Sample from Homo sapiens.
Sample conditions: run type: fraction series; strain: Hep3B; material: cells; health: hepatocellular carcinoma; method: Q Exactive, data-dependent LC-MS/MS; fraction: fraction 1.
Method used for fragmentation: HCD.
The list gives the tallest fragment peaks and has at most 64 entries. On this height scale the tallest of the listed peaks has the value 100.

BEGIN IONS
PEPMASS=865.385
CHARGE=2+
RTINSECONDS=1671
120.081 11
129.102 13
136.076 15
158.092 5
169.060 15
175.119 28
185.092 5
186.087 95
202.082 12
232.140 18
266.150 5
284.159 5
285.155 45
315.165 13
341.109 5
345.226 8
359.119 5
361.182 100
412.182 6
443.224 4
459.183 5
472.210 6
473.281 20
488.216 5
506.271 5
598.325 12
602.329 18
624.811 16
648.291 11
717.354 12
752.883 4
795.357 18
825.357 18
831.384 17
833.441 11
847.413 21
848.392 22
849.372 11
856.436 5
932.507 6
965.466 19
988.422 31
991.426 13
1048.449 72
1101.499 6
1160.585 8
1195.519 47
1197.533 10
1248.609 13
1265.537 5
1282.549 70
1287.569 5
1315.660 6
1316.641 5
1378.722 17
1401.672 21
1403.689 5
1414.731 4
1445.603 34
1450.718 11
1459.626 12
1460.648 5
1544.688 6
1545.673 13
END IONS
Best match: GQVYSFGC(cam)NDEGALGR (confidence 99%)
Modifications: carbamidomethylation on C8 | Bond coverage: 13 of 15 | Protein's organism: Homo sapiens
Marked peaks: Imm-F at 120.08; Imm-Y at 136.08; a2 at 158.09; b2-17 at 169.06; y1 at 175.12; b2 at 186.09; y2 at 232.14; b3 at 285.16; internal NDE-18 at 341.11; y3 at 345.23; internal NDE at 359.12; y5 at 473.28; y6 at 602.33; y7 at 717.35; y8 at 831.38; y9 at 991.43; y10 at 1048.45; y11 at 1195.52; y12-17 at 1265.54; y12 at 1282.55; y13 at 1445.60; y14 at 1544.69